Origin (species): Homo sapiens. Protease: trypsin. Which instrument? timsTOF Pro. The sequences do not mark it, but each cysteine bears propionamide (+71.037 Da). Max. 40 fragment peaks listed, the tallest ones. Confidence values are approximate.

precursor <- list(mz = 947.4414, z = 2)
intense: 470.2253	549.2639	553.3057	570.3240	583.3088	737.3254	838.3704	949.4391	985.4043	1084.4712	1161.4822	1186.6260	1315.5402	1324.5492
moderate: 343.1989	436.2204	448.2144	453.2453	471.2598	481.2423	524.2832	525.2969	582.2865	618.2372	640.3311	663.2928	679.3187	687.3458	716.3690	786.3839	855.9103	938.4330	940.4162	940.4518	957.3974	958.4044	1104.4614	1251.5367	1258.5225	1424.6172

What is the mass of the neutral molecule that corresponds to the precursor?
1892.868 Da. Working: subtract the proton mass 1.00728 from the m/z, then multiply by 2.

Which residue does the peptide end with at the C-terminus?
Lysine, symbol K.

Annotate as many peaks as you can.
y5 = 679.3187, y7 = 957.3974, y8 = 1104.4614, y9 = 1161.4822, y10 = 1324.5492, b3 = 343.1989, b4 = 471.2598, b5 = 570.3240, b4-H2O = 453.2453, b5-NH3 = 553.3057, b6-NH3 = 716.3690, p-H2O^2 = 938.4330

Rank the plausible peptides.
QITQVYGFYDECQTK 0.99

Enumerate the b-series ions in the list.
b3, b4 and b5.

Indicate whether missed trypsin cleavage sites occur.
Count: 0.